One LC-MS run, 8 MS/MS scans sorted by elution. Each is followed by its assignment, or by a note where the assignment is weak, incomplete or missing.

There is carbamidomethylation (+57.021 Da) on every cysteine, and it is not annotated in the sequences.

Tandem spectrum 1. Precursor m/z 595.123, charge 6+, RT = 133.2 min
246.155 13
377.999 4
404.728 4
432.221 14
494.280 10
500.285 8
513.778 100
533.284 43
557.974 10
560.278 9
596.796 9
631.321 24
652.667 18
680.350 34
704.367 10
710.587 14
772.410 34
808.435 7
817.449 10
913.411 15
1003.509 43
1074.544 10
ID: VVDGLNQAIEHINHYGSHHTDSIISEHQGEAR selected as M+2
Match probability: 50%
Ion assignments:
- 246.155: y2
- 432.221: y4
- 560.278: y5
- 913.411: y8

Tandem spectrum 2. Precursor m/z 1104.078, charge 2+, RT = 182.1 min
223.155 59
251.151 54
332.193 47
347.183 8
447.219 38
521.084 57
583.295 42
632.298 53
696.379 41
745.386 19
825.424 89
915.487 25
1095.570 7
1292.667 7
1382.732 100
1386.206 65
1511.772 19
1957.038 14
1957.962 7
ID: HINFAIEPGEAIGIIGQN(+0.98)GAGK
Match probability: 90%
Share of listed intensity explained: 83% | Order not fixed by the main ion series: H1-I2, N3-A5, P8-I12, G13-I14, G16-Q17, G19-K22
Ion assignments:
- 332.193: y4
- 447.219: y5
- 632.298: y7
- 745.386: y8
- 915.487: y10
- 1382.732: y15
- 1511.772: y16
- 1957.038: y20
- 251.151: b2
- 583.295: b5
- 696.379: b6
- 825.424: b7
- 1292.667: b12
- 347.183: b3-H2O
- 223.155: a2
- 1095.570: parent-NH3^2+

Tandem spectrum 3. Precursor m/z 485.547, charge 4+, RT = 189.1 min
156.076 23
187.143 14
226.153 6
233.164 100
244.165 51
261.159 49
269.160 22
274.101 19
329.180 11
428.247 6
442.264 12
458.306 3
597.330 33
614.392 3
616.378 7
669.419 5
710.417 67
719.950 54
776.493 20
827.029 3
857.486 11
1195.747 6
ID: IGDTLTVRLEILEKLPK selected as M+1
Match probability: 90%
Share of listed intensity explained: 31% | Order not fixed by the main ion series: I1-D3, V7-L12, E13-L15, P16-K17
Ion assignments:
- 244.165: y2
- 614.392: y5
- 669.419: y11^2+
- 719.950: y12^2+
- 776.493: y13^2+
- 827.029: y14^2+
- 226.153: y2-H2O
- 274.101: internal GDT

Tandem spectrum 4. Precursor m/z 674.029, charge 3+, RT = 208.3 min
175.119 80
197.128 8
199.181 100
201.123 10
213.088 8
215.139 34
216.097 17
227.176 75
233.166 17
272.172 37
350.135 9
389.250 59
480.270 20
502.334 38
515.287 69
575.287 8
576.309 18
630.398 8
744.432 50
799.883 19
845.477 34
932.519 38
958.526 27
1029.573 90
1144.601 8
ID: LLFSDISVDPSTNQITLR selected as M+1
Match probability: 99%
Share of listed intensity explained: 86% | Order not fixed by the main ion series: F3-D5, I6-V8, T16-L17
Ion assignments:
- 175.119: y1
- 389.250: y3
- 502.334: y4
- 630.398: y5
- 744.432: y6
- 845.477: y7
- 932.519: y8
- 1029.573: y9
- 515.287: y9^2+
- 1144.601: y10
- 227.176: b2
- 576.309: b5
- 199.181: a2
- 197.128: internal IT-H2O
- 201.123: internal IS
- 213.088: internal DP
- 215.139: internal IT
- 216.097: internal TN
- 350.135: internal FSD

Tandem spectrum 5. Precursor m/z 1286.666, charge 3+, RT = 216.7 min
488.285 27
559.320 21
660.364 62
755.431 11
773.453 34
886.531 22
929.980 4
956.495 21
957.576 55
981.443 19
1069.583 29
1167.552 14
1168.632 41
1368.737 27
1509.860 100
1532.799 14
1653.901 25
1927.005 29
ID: ALSVEEKAQIVAEYQQAAGDTGSPEVQVALLTANINK selected as M+2
Match probability: 80%
Other contenders: ALSVEEKAQIVAEYQQ(+0.98)AAGDTGSPEVQVALLTANINK selected as M+1, probability 5%; ALSVEEKAQIVAEYQ(+0.98)QAAGDTGSPEVQVALLTANINK selected as M+1, probability 5%
Deamidation and a 13C precursor both add about 1 Da.
Ion assignments for the leading candidate:
- 488.285: y4
- 559.320: y5
- 660.364: y6
- 773.453: y7
- 886.531: y8
- 957.576: y9
- 1509.860: y14
- 755.431: y14^2+
- 1653.901: y16
- 1927.005: y19
- 956.495: b9
- 1069.583: b10
- 1368.737: b13
- 929.980: b17^2+

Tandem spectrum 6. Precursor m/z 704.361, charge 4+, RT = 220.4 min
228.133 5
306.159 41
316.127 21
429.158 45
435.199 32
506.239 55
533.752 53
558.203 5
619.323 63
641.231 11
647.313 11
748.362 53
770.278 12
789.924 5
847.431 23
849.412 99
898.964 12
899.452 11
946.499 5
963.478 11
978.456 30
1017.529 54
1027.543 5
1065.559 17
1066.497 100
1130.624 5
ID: VTDRFLDVALQYVGAVPYDECVRK selected as M+1
Match probability: 90%
Share of listed intensity explained: 42% | Order not fixed by the main ion series: V1-F5, L6-D7, Q11-V13, G14-V16, P17-K24
Ion assignments:
- 1066.497: y8
- 533.752: y8^2+
- 647.313: y11^2+
- 898.964: y15^2+
- 619.323: b5
- 847.431: b7
- 946.499: b8
- 1017.529: b9
- 1130.624: b10
- 228.133: internal VGA

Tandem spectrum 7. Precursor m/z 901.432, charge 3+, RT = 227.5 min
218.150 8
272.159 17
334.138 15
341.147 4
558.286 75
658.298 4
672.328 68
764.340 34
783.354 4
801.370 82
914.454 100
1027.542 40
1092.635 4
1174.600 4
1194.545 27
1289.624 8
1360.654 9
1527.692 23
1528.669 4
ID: TAVEQEMNKYFADFLLENPNEAK selected as M+1
Match probability: 75%
Other contenders: TAVEQEM(+15.99)NKFFADFLLENPNEAK selected as M+1, probability 25%
More than one sequence is compatible with the scan.
Ion assignments for the leading candidate:
- 218.150: y2
- 558.286: y5
- 672.328: y6
- 801.370: y7
- 914.454: y8
- 1027.542: y9
- 1174.600: y10
- 1289.624: y11
- 1360.654: y12
- 272.159: b3
- 658.298: b6
- 1194.545: b10
- 1527.692: b13
- 764.340: b13^2+
- 783.354: y7-H2O
- 334.138: internal FAD
- 341.147: internal ENP

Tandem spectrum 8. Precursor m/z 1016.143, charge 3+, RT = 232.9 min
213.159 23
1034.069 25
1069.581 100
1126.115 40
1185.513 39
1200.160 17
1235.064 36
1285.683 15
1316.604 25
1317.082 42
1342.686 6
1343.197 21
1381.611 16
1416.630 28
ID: VLAEYVDETGSEWGRELSENLDDYVR selected as M+2
Match probability: 60%
Ion assignments:
- 1185.513: y20^2+
- 1235.064: y21^2+
- 1316.604: y22^2+
- 1416.630: y24^2+
- 213.159: b2

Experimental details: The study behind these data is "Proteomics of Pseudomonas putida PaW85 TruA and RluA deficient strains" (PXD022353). Sample organism: Pseudomonas putida KT2440. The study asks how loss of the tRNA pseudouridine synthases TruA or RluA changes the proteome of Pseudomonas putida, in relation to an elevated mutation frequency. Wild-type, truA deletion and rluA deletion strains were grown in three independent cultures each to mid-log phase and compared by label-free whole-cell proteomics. Recorded for this sample: strain: PaW85 (KT2440 isogenic); material: whole cells; genotype: rluA deletion; medium: M9 glucose + casamino acids; time: mid-log phase. The proteins underwent trypsin digestion. Acquisition instrument: LTQ Orbitrap XL.